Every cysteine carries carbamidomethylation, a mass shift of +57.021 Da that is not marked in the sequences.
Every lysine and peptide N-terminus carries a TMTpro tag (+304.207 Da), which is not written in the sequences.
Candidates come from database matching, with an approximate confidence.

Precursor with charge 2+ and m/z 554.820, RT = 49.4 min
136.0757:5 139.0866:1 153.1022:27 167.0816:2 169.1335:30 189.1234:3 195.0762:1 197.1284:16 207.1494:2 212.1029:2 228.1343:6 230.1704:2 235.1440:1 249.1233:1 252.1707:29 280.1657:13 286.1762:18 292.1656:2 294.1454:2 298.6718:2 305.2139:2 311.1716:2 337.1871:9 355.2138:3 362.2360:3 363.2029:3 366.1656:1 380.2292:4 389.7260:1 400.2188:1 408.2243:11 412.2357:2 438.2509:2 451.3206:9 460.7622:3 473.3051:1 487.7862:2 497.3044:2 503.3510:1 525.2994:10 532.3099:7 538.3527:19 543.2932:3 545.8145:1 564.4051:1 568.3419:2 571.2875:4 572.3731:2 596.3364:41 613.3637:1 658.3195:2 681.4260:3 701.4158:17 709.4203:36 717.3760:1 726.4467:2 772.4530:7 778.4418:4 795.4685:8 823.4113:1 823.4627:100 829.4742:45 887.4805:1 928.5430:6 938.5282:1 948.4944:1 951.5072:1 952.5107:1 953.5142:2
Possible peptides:
* GYALNPVA (0.99)
Modified residues: only the fixed ones; Formula: C45[13C]7H82N10[15N]2O14; Calculated mass: 1107.6249 Da; Protein: Malonyl-CoA decarboxylase, mitochondrial (Mlycd, Q99J39); Location: 412-419; Species: Mus musculus; Precursor neutral mass: 1107.625 Da; Specificity: one end was not made by the enzyme; Order taken from the database: V7-A8
Annotation:
- 136.0757: imm. Y
- 189.1234: y2
- 286.1762: y3
- 305.2139: tag ion
- 311.1716: internal-NPV
- 362.2360: b1
- 400.2188: y4
- 497.3044: a2
- 525.2994: b2
- 545.8145: p-H2O++
- 568.3419: a3
- 596.3364: b3
- 681.4260: a4
- 709.4203: b4
- 795.4685: a5
- 823.4627: b5

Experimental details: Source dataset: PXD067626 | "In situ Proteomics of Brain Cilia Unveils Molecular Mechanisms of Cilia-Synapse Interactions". Sample: Mus musculus. Recorded for this sample: extract: streptavidin-enriched biotinylated proteins; fraction: fraction 5. Digestion: trypsin. Fragmentation was done with HCD.